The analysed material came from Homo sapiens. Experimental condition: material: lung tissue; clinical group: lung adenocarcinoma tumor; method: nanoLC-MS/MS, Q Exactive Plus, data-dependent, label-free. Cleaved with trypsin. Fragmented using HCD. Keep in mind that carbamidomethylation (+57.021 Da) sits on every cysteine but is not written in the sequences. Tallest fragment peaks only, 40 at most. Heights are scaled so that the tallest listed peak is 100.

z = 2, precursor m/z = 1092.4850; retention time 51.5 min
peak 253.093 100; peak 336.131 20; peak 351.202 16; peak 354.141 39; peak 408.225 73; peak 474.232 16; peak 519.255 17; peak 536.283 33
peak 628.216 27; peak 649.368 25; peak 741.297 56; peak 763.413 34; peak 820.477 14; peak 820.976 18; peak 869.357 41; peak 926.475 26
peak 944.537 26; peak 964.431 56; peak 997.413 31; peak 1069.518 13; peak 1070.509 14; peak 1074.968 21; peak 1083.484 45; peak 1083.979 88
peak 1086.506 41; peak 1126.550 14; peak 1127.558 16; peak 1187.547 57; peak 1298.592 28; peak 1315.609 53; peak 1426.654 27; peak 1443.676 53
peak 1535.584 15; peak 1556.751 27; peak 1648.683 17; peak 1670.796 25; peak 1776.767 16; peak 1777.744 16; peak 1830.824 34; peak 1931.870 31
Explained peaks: 351.202 y(3) +GFK, 408.225 y(4) +G, 536.283 y(5) +Q, 649.368 y(6) +L, 763.413 y(7) +N, 926.475 y(8) +Y, 1086.506 y(9) +C, 1187.547 y(10) +T, 1315.609 y(11) +Q, 1443.676 y(12) +Q, 1556.751 y(13) +L, 1670.796 y(14) +N, 1830.824 y(15) +C, 1931.870 y(16) +T, 253.093 b(2) +N(deam)H, 354.141 b(3) +T, 628.216 b(5) +CN, 741.297 b(6) +L, 869.357 b(7) +Q, 997.413 b(8) +Q, 1648.683 b(13), 519.255 y(5)-NH3, 1298.592 y(11)-NH3, 1426.654 y(12)-NH3, 336.131 b(3)-H2O, 1083.484 precursor-H2O++, 1083.979 precursor-NH3++
Possible identities:
#1 N(deam)HTCNLQQTCYNLQGGFK (high, 99%)
PTMs: deamidation on N1
Elemental formula: C91H138N28O31S2
Theoretical neutral mass: 2182.9524 Da
Error: +1.4 ppm
Backbone bonds with an ion: 14 of 17
Observed mass: 2182.955 Da